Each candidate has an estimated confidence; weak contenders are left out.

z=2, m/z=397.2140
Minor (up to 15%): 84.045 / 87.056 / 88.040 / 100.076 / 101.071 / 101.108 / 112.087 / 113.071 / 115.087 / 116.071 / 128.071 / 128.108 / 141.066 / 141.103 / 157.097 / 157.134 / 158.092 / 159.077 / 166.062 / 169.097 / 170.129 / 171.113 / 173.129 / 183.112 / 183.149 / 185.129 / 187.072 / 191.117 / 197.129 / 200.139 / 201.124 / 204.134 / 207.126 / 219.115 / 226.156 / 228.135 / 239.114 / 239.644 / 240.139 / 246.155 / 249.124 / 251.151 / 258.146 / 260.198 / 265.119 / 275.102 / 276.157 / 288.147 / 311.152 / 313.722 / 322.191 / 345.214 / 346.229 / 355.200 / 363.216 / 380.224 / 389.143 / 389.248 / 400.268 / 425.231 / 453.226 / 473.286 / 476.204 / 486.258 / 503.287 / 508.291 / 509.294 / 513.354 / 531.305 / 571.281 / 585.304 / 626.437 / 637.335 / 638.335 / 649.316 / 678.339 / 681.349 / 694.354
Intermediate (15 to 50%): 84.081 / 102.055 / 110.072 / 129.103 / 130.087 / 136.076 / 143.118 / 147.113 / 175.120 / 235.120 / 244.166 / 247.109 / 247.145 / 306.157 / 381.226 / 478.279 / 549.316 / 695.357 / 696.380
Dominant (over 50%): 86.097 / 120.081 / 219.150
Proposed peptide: VGEYGIR
Estimated confidence: 90%
Elemental formula: C35H56N10O11
Calculated mass: 792.4130 Da
Precursor error: +0.6 ppm
Bond coverage: 4 of 6
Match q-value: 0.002
What each peak is: y1 +R 175.120; y4 +YGI 508.291; y5 +E 637.335; y6 +G 694.354; b2 +VG 157.097; y1-NH3 158.092; a2 129.103; a3 258.146; imm. E-H2O 84.045; imm. L/I 86.097; imm. E 102.055; imm. R-NH3 112.087; imm. Y 136.076

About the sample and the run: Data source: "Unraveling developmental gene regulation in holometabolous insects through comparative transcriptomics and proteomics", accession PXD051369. Sample species: Bombyx mori. Proteins were digested with trypsin. The spectra come from Orbitrap Exploris 480, and fragmentation was by HCD.